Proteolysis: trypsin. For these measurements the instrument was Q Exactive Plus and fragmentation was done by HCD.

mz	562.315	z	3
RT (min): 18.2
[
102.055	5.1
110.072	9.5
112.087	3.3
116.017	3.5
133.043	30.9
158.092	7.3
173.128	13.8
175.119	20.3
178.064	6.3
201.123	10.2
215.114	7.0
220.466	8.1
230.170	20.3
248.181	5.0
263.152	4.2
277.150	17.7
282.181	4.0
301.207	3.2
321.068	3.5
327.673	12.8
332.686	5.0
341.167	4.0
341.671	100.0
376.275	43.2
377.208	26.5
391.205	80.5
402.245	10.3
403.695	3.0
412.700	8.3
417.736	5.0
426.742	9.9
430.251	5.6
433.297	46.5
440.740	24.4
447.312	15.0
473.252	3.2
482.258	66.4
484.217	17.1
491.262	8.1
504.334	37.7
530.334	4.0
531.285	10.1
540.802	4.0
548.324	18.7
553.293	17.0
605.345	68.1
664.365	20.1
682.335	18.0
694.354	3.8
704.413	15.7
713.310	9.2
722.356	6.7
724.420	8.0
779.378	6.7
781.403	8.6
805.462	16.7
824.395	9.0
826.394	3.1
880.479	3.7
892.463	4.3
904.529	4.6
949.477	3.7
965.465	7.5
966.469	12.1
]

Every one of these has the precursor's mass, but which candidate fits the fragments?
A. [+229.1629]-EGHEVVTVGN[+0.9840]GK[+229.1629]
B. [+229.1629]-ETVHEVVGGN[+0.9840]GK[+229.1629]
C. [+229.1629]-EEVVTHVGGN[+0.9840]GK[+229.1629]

[+229.1629]-EGHEVVTVGN[+0.9840]GK[+229.1629], choice A. Looking at matched b and y ions, we get 17 for A, 5 for B and 5 for C.

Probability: 99%
Explained peaks: 102.055 Imm-E, 110.072 Imm-H, 173.128 int. VT-CO, 201.123 int. VT, 230.170 tag ion, 277.150 b3(2+), 341.671 b4(2+), 376.275 y1, 391.205 b5(2+), 433.297 y2, 440.740 b6(2+), 482.258 b7-H2O(2+), 491.262 b7(2+), 540.802 b8(2+), 548.324 y3, 553.293 b3, 605.345 y4, 682.335 b4, 704.413 y5, 781.403 b5, 805.462 y6, 880.479 b6, 904.529 y7